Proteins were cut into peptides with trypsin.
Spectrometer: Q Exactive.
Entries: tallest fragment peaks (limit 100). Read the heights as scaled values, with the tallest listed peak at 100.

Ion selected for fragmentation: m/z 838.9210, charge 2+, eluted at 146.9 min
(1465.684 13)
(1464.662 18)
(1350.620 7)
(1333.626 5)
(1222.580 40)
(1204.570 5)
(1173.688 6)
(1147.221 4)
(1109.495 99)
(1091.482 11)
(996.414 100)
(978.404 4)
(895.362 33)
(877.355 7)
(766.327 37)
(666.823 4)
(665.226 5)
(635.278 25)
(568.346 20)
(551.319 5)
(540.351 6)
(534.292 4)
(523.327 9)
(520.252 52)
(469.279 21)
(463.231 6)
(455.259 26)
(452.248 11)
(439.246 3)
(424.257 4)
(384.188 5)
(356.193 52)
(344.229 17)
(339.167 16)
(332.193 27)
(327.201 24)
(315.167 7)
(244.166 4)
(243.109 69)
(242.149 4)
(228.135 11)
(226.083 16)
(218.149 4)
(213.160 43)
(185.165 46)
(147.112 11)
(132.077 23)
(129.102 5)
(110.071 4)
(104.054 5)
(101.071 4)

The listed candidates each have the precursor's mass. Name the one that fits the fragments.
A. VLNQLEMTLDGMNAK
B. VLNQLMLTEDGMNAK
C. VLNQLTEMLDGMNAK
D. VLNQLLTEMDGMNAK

D fits best. Ion types: b and y; matched: 14 for A, 14 for B, 14 for C and 17 for D.

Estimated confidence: 0.99
What each peak is: 101.071 [immonium Q], 104.054 [immonium M], 129.102 [y1-H2O], 147.112 [y1], 185.165 [a2], 213.160 [b2], 218.149 [y2], 228.135 [LN internal], 242.149 [QL internal], 243.109 [NQ internal], 315.167 [y3-NH3], 327.201 [b3], 332.193 [y3], 356.193 [LNQ internal], 455.259 [b4], 463.231 [y4], 469.279 [LNQL internal], 520.252 [y5], 540.351 [a5], 551.319 [b5-NH3], 568.346 [b5], 635.278 [y6], 666.823 [y12-H2O++], 766.327 [y7], 877.355 [y8-H2O], 895.362 [y8], 978.404 [y9-H2O], 996.414 [y9], 1091.482 [y10-H2O], 1109.495 [y10], 1204.570 [y11-H2O], 1222.580 [y11], 1333.626 [y12-NH3], 1350.620 [y12], 1464.662 [y13]